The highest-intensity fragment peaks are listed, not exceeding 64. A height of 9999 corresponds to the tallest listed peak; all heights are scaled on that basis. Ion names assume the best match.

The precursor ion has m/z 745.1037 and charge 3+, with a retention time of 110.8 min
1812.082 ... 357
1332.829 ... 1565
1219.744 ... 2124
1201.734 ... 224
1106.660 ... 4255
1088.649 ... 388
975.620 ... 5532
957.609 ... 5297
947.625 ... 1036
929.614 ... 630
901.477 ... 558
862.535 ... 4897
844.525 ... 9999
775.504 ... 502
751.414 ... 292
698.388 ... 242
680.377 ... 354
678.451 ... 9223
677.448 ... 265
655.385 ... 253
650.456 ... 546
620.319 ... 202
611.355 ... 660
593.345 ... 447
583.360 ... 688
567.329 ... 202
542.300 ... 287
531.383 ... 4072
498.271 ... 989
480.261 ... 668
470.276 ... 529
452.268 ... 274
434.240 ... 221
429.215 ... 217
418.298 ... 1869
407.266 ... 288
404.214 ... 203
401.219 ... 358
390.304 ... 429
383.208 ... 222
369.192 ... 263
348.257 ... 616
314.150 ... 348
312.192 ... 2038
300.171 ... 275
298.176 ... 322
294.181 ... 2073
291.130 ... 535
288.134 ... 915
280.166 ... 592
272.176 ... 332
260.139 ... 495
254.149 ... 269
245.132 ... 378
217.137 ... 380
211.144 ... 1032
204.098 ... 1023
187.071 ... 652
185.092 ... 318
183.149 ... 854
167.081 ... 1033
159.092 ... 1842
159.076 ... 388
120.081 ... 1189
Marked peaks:
204.10	y2 +AN
291.13	y3 +S
404.21	y4 +L
901.48	y8
418.30	b1 +(+304.21)-I
531.38	b2 +I
678.45	b3 +F
775.50	b4 +P
862.54	b5 +S
975.62	b6 +I
1106.66	b7 +M
1219.74	b8 +L
1332.83	b9 +L
187.07	y2-NH3
844.53	b5-H2O
957.61	b6-H2O
1088.65	b7-H2O
1201.73	b8-H2O
1812.08	b13-H2O
390.30	a1
650.46	a3
947.63	a6
159.08	internal-SA
167.08	internal-PS-H2O
183.15	internal-LP-CO
185.09	internal-PS
211.14	internal-LP
217.14	internal-IM-CO
245.13	internal-IM
260.14	internal-TW-CO
272.18	internal-WL-CO
280.17	internal-PSI-H2O
288.13	internal-TW
294.18	internal-PLT-H2O
298.18	internal-PSI
300.17	internal-WL
312.19	internal-PLT
383.21	internal-LTW-H2O
401.22	internal-LTW
429.22	internal-PSIM
498.27	internal-PLTW
542.30	internal-PSIML
611.36	internal-PLTWL
655.39	internal-PSIMLL
698.39	internal-PLTWLS
120.08	F immonium
159.09	W immonium
Top hit: (+304.21)-IIFPSIMLLPLTWLSAN
Estimated probability: 99%
Other possibilities: -
PTMs: a TMTpro tag on the N-terminus
Precursor error: -1.1 ppm
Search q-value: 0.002
Residues the ladder does not order: P10-W13, A16-N17

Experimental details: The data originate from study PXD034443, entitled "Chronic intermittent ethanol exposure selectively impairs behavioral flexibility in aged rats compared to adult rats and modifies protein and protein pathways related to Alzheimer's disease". Biological source: Rattus norvegicus. Experimental condition: material: hippocampus; time: young adult (8 weeks old at start); tmt mix: ethanol gavage and water gavage rats; fraction: 20. The enzyme used for digestion was trypsin. Mass spectrometer: Q Exactive HF.